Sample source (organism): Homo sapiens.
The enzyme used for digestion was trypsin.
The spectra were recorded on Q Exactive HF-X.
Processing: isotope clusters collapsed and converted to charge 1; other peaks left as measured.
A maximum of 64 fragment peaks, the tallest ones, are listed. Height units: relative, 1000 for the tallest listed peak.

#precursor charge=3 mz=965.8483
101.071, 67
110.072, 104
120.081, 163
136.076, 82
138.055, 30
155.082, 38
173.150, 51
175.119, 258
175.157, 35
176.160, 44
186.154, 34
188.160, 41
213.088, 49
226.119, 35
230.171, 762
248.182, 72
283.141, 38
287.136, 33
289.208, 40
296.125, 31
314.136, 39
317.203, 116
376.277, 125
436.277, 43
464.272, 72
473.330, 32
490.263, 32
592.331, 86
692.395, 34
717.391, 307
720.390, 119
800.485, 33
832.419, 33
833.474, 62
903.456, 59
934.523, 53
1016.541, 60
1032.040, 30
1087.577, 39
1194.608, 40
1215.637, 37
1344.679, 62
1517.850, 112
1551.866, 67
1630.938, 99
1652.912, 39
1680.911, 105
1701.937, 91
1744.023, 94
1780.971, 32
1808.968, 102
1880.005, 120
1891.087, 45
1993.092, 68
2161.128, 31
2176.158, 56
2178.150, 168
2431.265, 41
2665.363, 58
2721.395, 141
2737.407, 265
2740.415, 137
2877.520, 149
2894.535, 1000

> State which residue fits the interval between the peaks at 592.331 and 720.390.
Subtraction gives 128.059, which matches the residue mass of glutamine (Q) (128.059).

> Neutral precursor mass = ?
That works out to 2894.523 Da: (m/z − 1.00728) × 3.

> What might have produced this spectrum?
- (tmt)-SFQQLTMEK(tmt)EQALADLNSVER (confidence 0.99)

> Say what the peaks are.
230.171: intact tag, 717.391: y6, 175.119: y1, 120.081: F immonium, 1880.005: b12, 720.390: b4, 317.203: b1, 1680.911: b10, 1808.968: b11, 1701.937: y13, 592.331: b3, 464.272: b2, 1993.092: b13, 1551.866: b9, 101.071: Q immonium, 833.474: b5, 1344.679: y12, 1016.541: y9, 903.456: y8, 2176.158: y17, 934.523: b6, 436.277: a2, 289.208: a1, 1194.608: b8, 1652.912: a10, 1087.577: y10, 1215.637: y11, 692.395: a4, 287.136: y2-NH3, 832.419: y7, 1780.971: a11, 490.263: y4, 2161.128: b15-H2O, 1032.040: y16²⁺

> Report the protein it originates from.
Transforming acidic coiled-coil-containing protein 1 (TACC1, O75410), residues 666 to 686.